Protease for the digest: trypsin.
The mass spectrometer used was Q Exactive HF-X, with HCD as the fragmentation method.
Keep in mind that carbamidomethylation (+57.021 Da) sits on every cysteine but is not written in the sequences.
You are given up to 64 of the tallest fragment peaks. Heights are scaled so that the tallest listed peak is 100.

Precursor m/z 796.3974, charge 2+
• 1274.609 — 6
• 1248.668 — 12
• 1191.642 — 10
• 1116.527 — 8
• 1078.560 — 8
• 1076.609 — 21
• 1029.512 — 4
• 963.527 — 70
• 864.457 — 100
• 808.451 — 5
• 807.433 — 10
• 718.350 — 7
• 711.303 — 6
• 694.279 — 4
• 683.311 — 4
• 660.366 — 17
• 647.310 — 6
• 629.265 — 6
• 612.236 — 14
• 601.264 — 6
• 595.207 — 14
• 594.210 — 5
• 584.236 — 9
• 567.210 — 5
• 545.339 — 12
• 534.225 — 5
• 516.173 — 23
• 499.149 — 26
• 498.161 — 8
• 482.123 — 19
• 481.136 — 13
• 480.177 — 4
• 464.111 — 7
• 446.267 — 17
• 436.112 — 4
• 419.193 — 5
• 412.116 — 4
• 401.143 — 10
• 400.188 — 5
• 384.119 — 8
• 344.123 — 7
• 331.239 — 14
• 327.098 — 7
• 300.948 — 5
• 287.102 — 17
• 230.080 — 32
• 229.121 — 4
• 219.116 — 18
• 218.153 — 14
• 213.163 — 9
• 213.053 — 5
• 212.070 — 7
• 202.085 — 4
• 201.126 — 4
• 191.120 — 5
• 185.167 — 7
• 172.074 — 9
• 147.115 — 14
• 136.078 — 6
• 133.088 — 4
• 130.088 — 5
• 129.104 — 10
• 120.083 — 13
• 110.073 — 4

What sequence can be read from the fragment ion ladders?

Precursor record: m/z 796.3974 | charge 2+ | neutral mass 1590.780 Da.

y ladder as read from the C-terminus, with water plus a proton (19.018) as the base:
y1 147.115: +128.097 = K
y2 218.153: +71.038 = A
y3 331.239: +113.086 = L/I
y4 446.267: +115.028 = D
y5 545.339: +99.072 = V
y6 660.366: +115.027 = D
y7 807.433: +147.067 = F
y8 864.457: +57.024 = G
y9 963.527: +99.070 = V
y10 1076.609: +113.082 = L/I
y11 1191.642: +115.033 = D
y12 1248.668: +57.026 = G
Remainder from the last y ion to MH+: 343.12 = a gap of unknown composition

Start at 1.007 (a proton) and follow the b series from the N-terminus:
b2 230.080: +229.073 = a gap that fits D + N (order open)
b3 344.123: +114.043 = N
b4 401.143: +57.020 = G
b5 516.173: +115.030 = D
b6 629.265: +113.092 = L/I

From these steps alone: [229.073 Da]NGDLVGFDVDLAK. I and L are not distinguished.

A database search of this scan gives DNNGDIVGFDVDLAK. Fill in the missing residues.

DN weighs 229.070, for the gap of 229.073.
Total: 1590.753 Da calculated, 1590.780 Da from the precursor.

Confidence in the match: firm, 99%
Annotated peaks:
- 120.083: F immonium
- 129.104: y1-H2O+
- 130.088: y1-NH3+
- 147.115: y1+
- 172.074: internal NG
- 185.167: internal IV-CO
- 201.126: y2-NH3+
- 202.085: a2+
- 212.070: b2-H2O+
- 213.053: b2-NH3+
- 213.163: internal IV
- 218.153: y2+
- 229.121: internal DI
- 230.080: b2+
- 287.102: internal NGD
- 327.098: b3-NH3+
- 331.239: y3+
- 344.123: b3+
- 384.119: b4-NH3+
- 400.188: internal NGDI
- 401.143: b4+
- 446.267: y4+
- 498.161: b5-H2O+
- 499.149: b5-NH3+
- 516.173: b5+
- 545.339: y5+
- 601.264: a6+
- 612.236: b6-NH3+
- 629.265: b6+
- 660.366: y6+
- 711.303: b7-NH3+
- 807.433: y7+
- 864.457: y8+
- 963.527: y9+
- 1076.609: y10+
- 1191.642: y11+
- 1248.668: y12+